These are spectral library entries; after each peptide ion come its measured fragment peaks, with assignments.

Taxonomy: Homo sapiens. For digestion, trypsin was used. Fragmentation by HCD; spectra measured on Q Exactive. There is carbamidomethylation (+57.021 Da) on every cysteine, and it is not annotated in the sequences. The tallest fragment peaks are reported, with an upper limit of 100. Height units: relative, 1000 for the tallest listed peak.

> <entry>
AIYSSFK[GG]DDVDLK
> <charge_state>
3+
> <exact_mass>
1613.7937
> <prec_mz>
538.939
| M/Z | rel. int. | Ion |
| :-: | :-: | :-: |
| 101.0717 | 35 |  |
| 110.0720 | 165 |  |
| 115.0508 | 25 |  |
| 115.0872 | 47 |  |
| 119.0497 | 26 |  |
| 120.0814 | 317 | Imm-F |
| 123.0810 | 75 |  |
| 129.1028 | 319 | y1-H2O |
| 130.0868 | 151 | y1-NH3 |
| 136.0762 | 584 | Imm-Y |
| 141.0663 | 88 |  |
| 141.1029 | 26 |  |
| 143.1183 | 44 |  |
| 147.1133 | 285 | y1 |
| 157.0972 | 28 |  |
| 157.1340 | 1000 | a2 |
| 158.0927 | 21 |  |
| 169.0612 | 95 |  |
| 171.1131 | 23 |  |
| 173.1289 | 33 |  |
| 175.1082 | 23 |  |
| 175.1192 | 56 |  |
| 178.0867 | 56 |  |
| 179.1069 | 38 |  |
| 182.1293 | 146 |  |
| 183.1133 | 30 |  |
| 185.0927 | 30 |  |
| 185.1289 | 195 | b2 |
| 185.1653 | 24 |  |
| 186.0878 | 100 |  |
| 189.1604 | 24 |  |
| 191.1180 | 26 |  |
| 198.1239 | 29 |  |
| 199.1808 | 35 |  |
| 201.1237 | 38 |  |
| 203.1024 | 30 |  |
| 205.0972 | 31 |  |
| 207.1131 | 102 |  |
| 207.1245 | 23 |  |
| 210.1240 | 64 |  |
| 218.1657 | 70 |  |
| 221.1178 | 36 |  |
| 223.1083 | 134 | internal YS-CO |
| 223.1558 | 23 |  |
| 226.1190 | 226 |  |
| 228.1350 | 35 |  |
| 233.0923 | 56 | internal YS-H2O |
| 235.1194 | 110 |  |
| 239.1144 | 22 |  |
| 239.1282 | 21 |  |
| 242.1867 | 51 | y2-H2O |
| 243.1456 | 21 |  |
| 249.1602 | 45 |  |
| 251.1033 | 70 | internal YS |
| 251.1508 | 36 |  |
| 260.1974 | 414 | y2 |
| 267.1461 | 21 |  |
| 271.1401 | 35 |  |
| 276.1348 | 22 |  |
| 302.1137 | 30 |  |
| 320.1250 | 61 |  |
| 325.1880 | 86 |  |
| 330.1303 | 22 | internal DDV |
| 339.2037 | 44 |  |
| 348.2026 | 25 |  |
| 366.2137 | 28 |  |
| 367.1978 | 31 |  |
| 375.2249 | 76 | y3 |
| 382.2099 | 25 |  |
| 395.7227 | 26 |  |
| 396.2246 | 29 |  |
| 397.2567 | 46 |  |
| 409.7200 | 118 |  |
| 437.2515 | 29 |  |
| 445.1567 | 21 | internal DDVD |
| 473.7471 | 29 | y7^2 |
| 474.2944 | 59 | y4 |
| 477.2465 | 45 | internal SFK[GG] |
| 494.3097 | 238 |  |
| 547.2802 | 45 | y8^2 |
| 552.3172 | 35 |  |
| 566.3120 | 21 |  |
| 584.3223 | 55 |  |
| 589.3213 | 46 | y5 |
| 596.8469 | 93 |  |
| 634.3140 | 22 | y10^2 |
| 641.3793 | 43 |  |
| 649.4017 | 36 |  |
| 681.3758 | 35 |  |
| 687.2877 | 29 |  |
| 704.3484 | 138 | y6 |
| 712.4167 | 111 |  |
| 722.3997 | 25 |  |
| 762.4892 | 47 |  |
| 818.4343 | 25 |  |
| 868.5074 | 138 |  |
| 946.4860 | 73 | y7 |
| 967.5770 | 83 |  |
| 1093.5527 | 27 | y8 |
| 1180.5941 | 36 | y9 |
Probability correct: 0.99

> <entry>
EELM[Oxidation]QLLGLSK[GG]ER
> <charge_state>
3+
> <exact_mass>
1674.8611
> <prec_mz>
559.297
| M/Z | rel. int. | Ion |
| :-: | :-: | :-: |
| 101.0717 | 203 | Imm-Q |
| 102.0557 | 109 | a1 |
| 110.0720 | 412 |  |
| 115.0509 | 62 |  |
| 115.0872 | 46 |  |
| 120.0814 | 459 |  |
| 129.0664 | 58 |  |
| 129.1029 | 259 |  |
| 130.0868 | 130 |  |
| 136.0763 | 126 |  |
| 141.1029 | 116 |  |
| 143.0820 | 52 |  |
| 143.1184 | 238 |  |
| 147.1133 | 188 |  |
| 157.0973 | 44 |  |
| 157.1340 | 42 |  |
| 158.0926 | 48 | y1-NH3 |
| 165.0697 | 75 |  |
| 166.0618 | 69 |  |
| 167.0816 | 55 |  |
| 169.0973 | 50 |  |
| 171.1132 | 164 |  |
| 172.1335 | 47 |  |
| 173.1287 | 75 |  |
| 175.1192 | 316 | y1 |
| 180.1024 | 143 |  |
| 183.1132 | 114 |  |
| 183.1497 | 44 |  |
| 187.1440 | 63 |  |
| 189.1603 | 108 |  |
| 195.0767 | 89 |  |
| 197.1289 | 87 |  |
| 199.1080 | 58 |  |
| 199.1809 | 86 |  |
| 201.1240 | 159 |  |
| 207.1128 | 106 |  |
| 209.1034 | 45 |  |
| 212.1029 | 55 |  |
| 213.0869 | 74 |  |
| 214.1553 | 64 |  |
| 215.1395 | 104 |  |
| 217.6463 | 172 |  |
| 217.6609 | 111 |  |
| 231.0980 | 157 | a2 |
| 235.1075 | 51 |  |
| 235.1194 | 148 |  |
| 241.0822 | 116 | b2-H2O |
| 242.1503 | 70 |  |
| 242.1868 | 44 |  |
| 243.1341 | 48 |  |
| 258.1447 | 50 | internal GLS |
| 259.0760 | 47 |  |
| 259.0926 | 101 | b2 |
| 260.1975 | 119 |  |
| 261.1264 | 112 |  |
| 271.1410 | 59 |  |
| 276.1015 | 265 |  |
| 288.2284 | 77 |  |
| 288.6586 | 93 |  |
| 300.1545 | 137 |  |
| 302.4028 | 71 |  |
| 304.1615 | 191 | y2 |
| 308.1640 | 43 | y4-H2O^2 |
| 308.1898 | 94 |  |
| 315.1339 | 51 |  |
| 317.1709 | 115 | y4^2 |
| 325.1877 | 49 |  |
| 326.1722 | 87 |  |
| 328.1512 | 75 |  |
| 345.2020 | 52 |  |
| 354.1664 | 204 | b3-H2O |
| 372.1796 | 47 | b3 |
| 373.7119 | 58 | y5^2 |
| 389.1860 | 299 | internal LM[Oxidation]Q |
| 395.2313 | 42 |  |
| 409.2095 | 65 |  |
| 427.2197 | 72 |  |
| 500.2191 | 47 |  |
| 501.2020 | 231 | b4-H2O |
| 502.2696 | 54 | internal LM[Oxidation]QL |
| 518.2296 | 121 | internal ELM[Oxidation]Q |
| 519.2164 | 44 | b4 |
| 536.2416 | 46 |  |
| 536.3564 | 64 |  |
| 546.3015 | 201 | y3 |
| 565.2634 | 57 |  |
| 570.3328 | 43 | y9-H2O^2 |
| 570.8302 | 45 | y9-H2O^2+i |
| 576.3121 | 64 |  |
| 615.3727 | 231 |  |
| 629.2625 | 174 | b5-H2O |
| 633.3335 | 774 | y4 |
| 647.2721 | 119 | b5 |
| 734.3870 | 47 |  |
| 742.3447 | 130 | b6-H2O |
| 746.4189 | 225 | y5 |
| 760.3573 | 71 | b6 |
| 803.4395 | 1000 | y6 |
| 916.5251 | 279 | y7 |
| 1029.6079 | 66 | y8 |
Probability correct: 0.99

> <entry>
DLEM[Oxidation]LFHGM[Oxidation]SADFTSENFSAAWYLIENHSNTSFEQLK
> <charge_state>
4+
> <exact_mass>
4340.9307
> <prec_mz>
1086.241
| M/Z | rel. int. | Ion |
| :-: | :-: | :-: |
| 102.0558 | 83 | Imm-E |
| 103.0550 | 61 |  |
| 110.0718 | 77 | Imm-H |
| 120.0815 | 1000 | Imm-F |
| 129.1030 | 110 | y1-H2O |
| 130.0868 | 76 | y1-NH3 |
| 136.0762 | 93 | Imm-Y |
| 147.1133 | 135 | y1 |
| 159.0768 | 67 | internal SA |
| 159.0922 | 204 | Imm-W |
| 171.0769 | 129 | internal TS-H2O |
| 189.0874 | 90 | internal TS |
| 199.0716 | 63 | internal SE-H2O |
| 201.1238 | 742 | a2 |
| 217.0823 | 148 | internal SE |
| 221.1286 | 54 | internal FT-CO |
| 229.1188 | 301 | b2 |
| 231.1129 | 55 | internal FT-H2O |
| 234.1242 | 91 | internal NF-CO |
| 235.1083 | 167 | internal FS |
| 243.1343 | 52 | internal LE |
| 244.0936 | 73 | internal EN |
| 249.1242 | 87 | internal FT |
| 258.1244 | 63 | internal AW |
| 259.0752 | 67 | internal EM[Oxidation]-H2O |
| 260.1974 | 106 | y2 |
| 262.1193 | 94 | internal NF |
| 263.1033 | 111 | internal DF |
| 274.1042 | 85 | internal SAD |
| 277.0859 | 121 | internal EM[Oxidation] |
| 286.1405 | 74 |  |
| 318.1455 | 57 |  |
| 322.1553 | 54 | internal WY-CO |
| 331.1236 | 89 | internal SEN |
| 346.1409 | 107 | internal DFT-H2O |
| 350.1520 | 66 | internal WY |
| 358.1622 | 127 | b3 |
| 364.1503 | 76 | internal DFT |
| 370.2454 | 70 | y3-H2O |
| 371.2297 | 78 | y3-NH3 |
| 388.2572 | 117 | y3 |
| 399.2251 | 57 |  |
| 421.1901 | 72 | internal AWY |
| 463.2346 | 52 | internal WYL |
| 505.1975 | 154 | b4 |
| 517.3000 | 66 | y4 |
| 553.7378 | 55 | b9^2 |
| 561.2417 | 55 |  |
| 576.2302 | 97 |  |
| 579.2521 | 72 |  |
| 588.2473 | 59 | b10-H2O^2 |
| 615.2188 | 110 |  |
| 618.2795 | 52 | b5 |
| 658.2898 | 81 |  |
| 664.3658 | 62 | y5 |
| 681.2819 | 52 | b12-H2O^2 |
| 690.2871 | 194 | b12^2 |
| 751.3996 | 79 | y6 |
| 762.2898 | 83 |  |
| 773.8807 | 61 | y13^2 |
| 805.8398 | 69 |  |
| 814.8458 | 64 |  |
| 830.4236 | 83 | y14^2 |
| 830.9240 | 92 | y14^2+i |
| 852.4482 | 60 | y7 |
| 875.3685 | 70 |  |
| 902.4091 | 60 | b7 |
| 911.9550 | 130 | y15^2 |
| 921.4561 | 81 |  |
| 959.4266 | 52 | b8 |
| 966.4923 | 57 | y8 |
| 1004.9944 | 131 | y16^2 |
| 1005.5012 | 178 | y16^2+i |
| 1022.4140 | 57 |  |
| 1040.5181 | 126 | y17^2 |
| 1053.5387 | 141 |  |
| 1076.0331 | 109 | y18^2 |
| 1076.5381 | 171 | y18^2+i |
| 1106.4701 | 85 | b9 |
| 1111.5331 | 53 |  |
| 1119.5459 | 205 | y19^2 |
| 1156.5582 | 54 |  |
| 1190.5831 | 124 | y10 |
| 1193.0830 | 70 | y20^2 |
| 1193.5962 | 126 |  |
| 1241.5869 | 61 | y21-NH3^2 |
| 1250.1038 | 55 | y21^2 |
| 1250.6050 | 136 | y21^2+i |
| 1264.5354 | 75 | b11 |
| 1304.6282 | 115 | y11 |
| 1306.6215 | 71 |  |
| 1315.5731 | 92 | b12-CH4SO |
| 1358.1390 | 52 | y23^2 |
| 1379.5649 | 124 | b12 |
| 1433.6702 | 184 | y12 |
| 1526.6326 | 61 | b13 |
| 1546.7545 | 125 | y13 |
| 1659.8342 | 69 | y14 |
| 1660.8384 | 106 | y14+i |
| 1822.9027 | 68 | y15 |
Probability correct: 0.99

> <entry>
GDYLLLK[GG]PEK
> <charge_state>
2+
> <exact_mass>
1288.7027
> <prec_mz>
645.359
| M/Z | rel. int. | Ion |
| :-: | :-: | :-: |
| 102.0557 | 48 | Imm-E |
| 110.0720 | 365 |  |
| 113.0716 | 149 |  |
| 115.0509 | 34 |  |
| 120.0814 | 219 |  |
| 124.0399 | 1000 |  |
| 129.1028 | 163 | y1-H2O |
| 130.0869 | 101 | y1-NH3 |
| 136.0762 | 401 | Imm-Y |
| 141.0663 | 322 |  |
| 141.1029 | 46 |  |
| 143.1183 | 50 |  |
| 147.1132 | 183 | y1 |
| 171.1134 | 48 |  |
| 173.1287 | 22 |  |
| 175.1192 | 28 |  |
| 188.0380 | 388 |  |
| 198.0879 | 67 |  |
| 199.1081 | 21 |  |
| 199.1809 | 30 |  |
| 201.1235 | 29 |  |
| 203.1029 | 27 |  |
| 205.0646 | 298 |  |
| 209.1403 | 59 |  |
| 214.1188 | 32 |  |
| 217.8154 | 122 |  |
| 224.1147 | 35 |  |
| 227.1033 | 37 |  |
| 230.0776 | 34 |  |
| 231.0982 | 31 |  |
| 235.0830 | 32 |  |
| 237.1346 | 63 |  |
| 243.1456 | 33 |  |
| 244.0759 | 21 |  |
| 248.1397 | 78 |  |
| 249.1598 | 45 |  |
| 252.1097 | 124 |  |
| 261.1566 | 35 |  |
| 262.0862 | 158 |  |
| 270.1813 | 39 |  |
| 271.1408 | 73 |  |
| 276.1563 | 24 | y2 |
| 277.1550 | 31 |  |
| 283.1776 | 24 |  |
| 302.4031 | 31 |  |
| 302.6642 | 29 |  |
| 308.1248 | 22 | a3 |
| 317.1774 | 53 |  |
| 331.1753 | 140 |  |
| 332.2302 | 41 |  |
| 333.1669 | 27 |  |
| 334.1520 | 43 |  |
| 336.1198 | 170 | b3 |
| 341.1101 | 22 |  |
| 347.1761 | 80 |  |
| 349.1931 | 26 |  |
| 351.1783 | 205 |  |
| 356.2295 | 37 |  |
| 371.2415 | 64 |  |
| 373.2091 | 270 | y3 |
| 380.7098 | 27 |  |
| 384.2253 | 30 |  |
| 389.2515 | 275 |  |
| 398.7113 | 29 |  |
| 421.2089 | 32 | a4 |
| 433.2204 | 21 |  |
| 449.2036 | 56 | b4 |
| 450.2462 | 40 |  |
| 469.3143 | 56 |  |
| 470.2744 | 36 |  |
| 476.2625 | 25 |  |
| 493.2897 | 86 |  |
| 502.3369 | 70 |  |
| 517.2637 | 27 |  |
| 521.2854 | 100 |  |
| 524.2831 | 49 |  |
| 575.3289 | 27 |  |
| 592.3563 | 52 |  |
| 599.3576 | 24 |  |
| 615.3477 | 103 | y4 |
| 616.3828 | 85 |  |
| 620.3531 | 80 |  |
| 626.3070 | 37 |  |
| 661.3436 | 34 |  |
| 672.8516 | 25 |  |
| 673.3515 | 27 |  |
| 725.3730 | 28 |  |
| 728.4346 | 73 | y5 |
| 730.3746 | 21 |  |
| 731.4083 | 73 |  |
| 825.4220 | 26 |  |
| 841.5170 | 98 | y6 |
| 860.4509 | 50 |  |
| 864.4584 | 30 |  |
| 864.9634 | 42 |  |
| 954.5997 | 25 | y7 |
| 961.5001 | 78 |  |
| 1051.5437 | 21 |  |
| 1108.5660 | 123 |  |
| 1207.6335 | 31 |  |
Probability correct: 0.99